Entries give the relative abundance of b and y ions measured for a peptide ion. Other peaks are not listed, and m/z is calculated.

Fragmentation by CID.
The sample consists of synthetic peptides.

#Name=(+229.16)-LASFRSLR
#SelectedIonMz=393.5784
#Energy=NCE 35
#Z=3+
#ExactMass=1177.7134
M/Z | Abundance | label
502.808 | 100 | b7(2+)
501.323 | 97 | b3
375.235 | 93 | y3
383.222 | 72 | y6(2+)
446.266 | 70 | b6(2+)
414.291 | 59 | b2
175.119 | 49 | y1
402.750 | 36 | b5(2+)
418.741 | 31 | y7(2+)
343.254 | 30 | b1
288.203 | 18 | y2
339.706 | 18 | y5(2+)
648.392 | 16 | b4
188.121 | 4 | y3(2+)
266.172 | 4 | y4(2+)
531.336 | 1 | y4
836.474 | 1 | y7

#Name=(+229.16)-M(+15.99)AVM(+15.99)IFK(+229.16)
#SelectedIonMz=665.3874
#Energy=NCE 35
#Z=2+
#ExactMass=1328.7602
M/Z | Abundance | label
636.428 | 100 | y3
376.276 | 95 | y1
547.311 | 94 | b3
523.344 | 92 | y2
953.569 | 71 | y6
377.206 | 70 | b1
882.532 | 63 | y5
954.499 | 63 | b6
783.464 | 62 | y4
448.243 | 55 | b2
807.431 | 32 | b5
694.347 | 22 | b4
477.288 | 2 | y6(2+)